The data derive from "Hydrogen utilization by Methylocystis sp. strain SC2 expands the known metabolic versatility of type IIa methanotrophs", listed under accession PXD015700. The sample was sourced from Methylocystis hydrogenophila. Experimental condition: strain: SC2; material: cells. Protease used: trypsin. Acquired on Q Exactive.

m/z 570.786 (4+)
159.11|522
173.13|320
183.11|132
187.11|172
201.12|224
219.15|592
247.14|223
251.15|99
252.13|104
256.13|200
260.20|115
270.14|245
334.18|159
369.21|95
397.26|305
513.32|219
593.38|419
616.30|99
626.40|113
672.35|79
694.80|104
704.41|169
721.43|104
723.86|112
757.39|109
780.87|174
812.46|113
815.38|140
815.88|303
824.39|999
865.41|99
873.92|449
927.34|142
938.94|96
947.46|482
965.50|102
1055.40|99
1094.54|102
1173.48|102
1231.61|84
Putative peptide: LSSVFVSNTNHEEDQPVHLK
Match confidence: 0.99
Theoretical neutral mass: 2279.1182 Da
Bonds covered: 13 of 19
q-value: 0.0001
Observed mass: 2279.115 Da
Order not fixed by the main ion series: L1-S2, S3-V4, T9-N10, E13-D14, P16-V17, L19-K20
Identified fragments:
m/z 260.20: y2
m/z 397.26: y3
m/z 593.38: y5
m/z 721.43: y6
m/z 965.50: y8
m/z 1094.54: y9
m/z 1231.61: y10
m/z 616.30: y10^2
m/z 723.86: y12^2
m/z 780.87: y13^2
m/z 824.39: y14^2
m/z 873.92: y15^2
m/z 947.46: y16^2
m/z 201.12: b2
m/z 704.41: y6-17
m/z 815.38: y14-18^2
m/z 815.88: y14-17^2
m/z 865.41: y15-17^2
m/z 938.94: y16-17^2
m/z 183.11: b2-18
m/z 270.14: b3-18
m/z 369.21: b4-18
m/z 173.13: a2
m/z 159.11: internal SV-28
m/z 187.11: internal SV
m/z 219.15: internal VF-28
m/z 247.14: internal VF
m/z 251.15: internal HL
m/z 334.18: internal SVF